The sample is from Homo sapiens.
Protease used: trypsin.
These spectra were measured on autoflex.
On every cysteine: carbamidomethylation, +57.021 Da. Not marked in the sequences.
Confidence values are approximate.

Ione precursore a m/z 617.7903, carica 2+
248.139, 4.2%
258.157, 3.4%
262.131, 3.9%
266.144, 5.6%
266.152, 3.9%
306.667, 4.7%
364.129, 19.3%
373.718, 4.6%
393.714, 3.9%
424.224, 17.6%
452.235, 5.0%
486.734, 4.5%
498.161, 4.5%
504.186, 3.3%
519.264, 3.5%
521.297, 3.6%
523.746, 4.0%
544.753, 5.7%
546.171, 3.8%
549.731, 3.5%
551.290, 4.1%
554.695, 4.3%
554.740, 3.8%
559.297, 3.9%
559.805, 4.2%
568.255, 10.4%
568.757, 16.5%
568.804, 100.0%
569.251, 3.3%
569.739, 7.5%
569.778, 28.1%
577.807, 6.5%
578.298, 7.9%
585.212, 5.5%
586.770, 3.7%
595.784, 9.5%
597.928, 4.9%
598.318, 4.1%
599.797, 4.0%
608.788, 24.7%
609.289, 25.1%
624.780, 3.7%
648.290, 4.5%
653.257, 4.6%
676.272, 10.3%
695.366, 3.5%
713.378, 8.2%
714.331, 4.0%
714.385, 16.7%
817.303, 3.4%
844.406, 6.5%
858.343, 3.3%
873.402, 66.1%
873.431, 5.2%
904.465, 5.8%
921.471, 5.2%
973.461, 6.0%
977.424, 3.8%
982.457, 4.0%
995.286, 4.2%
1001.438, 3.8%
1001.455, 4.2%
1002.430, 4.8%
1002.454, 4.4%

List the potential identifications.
{"RTPS(ph)PGPVESK": "98%"}

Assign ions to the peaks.
| m/z | ion |
|---|---|
| 258.16 | b2 |
| 424.22 | b4-H3PO4 |
| 452.24 | b9-H3PO4++ |
| 504.19 | b4-H2O |
| 544.75 | b10++ |
| 559.30 | y5 |
| 568.80 | prec-H3PO4++ |
| 578.30 | b6-H3PO4 |
| 598.32 | y6-H2O |
| 608.79 | prec-H2O++ |
| 609.29 | prec-NH3++ |
| 676.27 | b6 |
| 695.37 | y7-H2O |
| 713.38 | y7 |
| 977.42 | y9 |
| 1001.44 | b9 |

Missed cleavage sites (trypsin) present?
Uncut after R1; total 1.

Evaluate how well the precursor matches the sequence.
m/z calculated: 617.7950. Resulting error: -7.6 ppm.

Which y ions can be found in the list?
y5, y7 and y9.